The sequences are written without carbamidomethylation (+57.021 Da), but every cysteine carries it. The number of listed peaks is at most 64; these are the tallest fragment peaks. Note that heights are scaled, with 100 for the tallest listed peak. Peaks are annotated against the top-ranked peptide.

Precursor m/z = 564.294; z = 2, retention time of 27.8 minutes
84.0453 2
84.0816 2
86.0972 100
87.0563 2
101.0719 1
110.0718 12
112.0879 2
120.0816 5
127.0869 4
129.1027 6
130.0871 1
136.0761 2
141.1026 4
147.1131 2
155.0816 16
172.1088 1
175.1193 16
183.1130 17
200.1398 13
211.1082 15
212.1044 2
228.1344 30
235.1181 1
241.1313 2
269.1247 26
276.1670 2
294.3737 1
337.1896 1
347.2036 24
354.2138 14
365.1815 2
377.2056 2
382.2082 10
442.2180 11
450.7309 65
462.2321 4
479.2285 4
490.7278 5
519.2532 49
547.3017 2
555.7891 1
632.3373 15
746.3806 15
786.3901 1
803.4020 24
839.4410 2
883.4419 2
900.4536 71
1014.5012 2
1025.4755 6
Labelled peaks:
y1+ 175.1193
y2+ 276.1670
y3+ 347.2036
y4+ 462.2321
y5+ 519.2532
y6+ 632.3373
y7+ 746.3806
y8+ 803.4020
y9+ 900.4536
y9++ 450.7309
y10+ 1014.5012
b2+ 228.1344
b4+ 382.2082
y9-NH3++ 442.2180
b2-NH3+ 211.1082
b4-NH3+ 365.1815
b5-NH3+ 479.2285
a2+ 200.1398
a4+ 354.2138
internal PG-CO 127.0869
internal PG 155.0816
internal NP 212.1044
internal NPG 269.1247
imm(L/I) 86.0972
imm(N) 87.0563
imm(R-NH3) 112.0879
First choice: INPGNIGDATR (confidence 99%)
Modified residues: none; Formula: C46H78N16O17; Intensity explained: 87%; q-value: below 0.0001; Source protein: 4-hydroxy-3-methylbut-2-en-1-yl diphosphate synthase (flavodoxin) (ispG, A1B323); Residues: 112-122; Taxon: Paracoccus denitrificans; Measured neutral mass: 1126.573 Da; Order taken from the database: none

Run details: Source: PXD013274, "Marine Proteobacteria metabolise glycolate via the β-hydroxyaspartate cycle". The sample was sourced from Paracoccus denitrificans PD1222. The sample: strain: PD1222; material: cells; time: mid-exponential phase; extract: SDS lysate, tryptic peptides (SP3). Peptides were produced with trypsin as the protease. Acquisition was done on Q Exactive.